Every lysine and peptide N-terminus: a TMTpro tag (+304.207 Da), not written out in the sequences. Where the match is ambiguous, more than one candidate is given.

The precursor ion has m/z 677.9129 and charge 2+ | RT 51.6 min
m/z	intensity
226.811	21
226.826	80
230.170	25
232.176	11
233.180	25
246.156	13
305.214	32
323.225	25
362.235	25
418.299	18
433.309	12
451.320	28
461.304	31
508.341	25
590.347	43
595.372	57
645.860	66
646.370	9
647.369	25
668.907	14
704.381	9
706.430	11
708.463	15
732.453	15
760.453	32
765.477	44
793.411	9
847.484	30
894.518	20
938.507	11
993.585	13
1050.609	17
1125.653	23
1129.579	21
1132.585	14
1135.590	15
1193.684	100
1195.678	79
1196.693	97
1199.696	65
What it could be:
* GVEGLSGK (0.99)
Modifications: only the fixed ones | Backbone bonds with an ion: 7 of 7 | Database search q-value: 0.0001 | Measured neutral mass: 1353.811 Da
Fragment annotation: {"whole tag": 305.214, "b1+": 362.235, "a2+": 433.309, "y1+": 451.320, "b2+": 461.304, "y2+": 508.341, "b3+": 590.347, "y3+": 595.372, "b4+": 647.369, "prec-H2O++": 668.907, "y4+": 708.463, "a5+": 732.453, "b5+": 760.453, "y5+": 765.477, "b6+": 847.484, "y6+": 894.518, "y7+": 993.585}

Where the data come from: Proteins were proteolysed with trypsin. The peptides were measured on Orbitrap Fusion Lumos.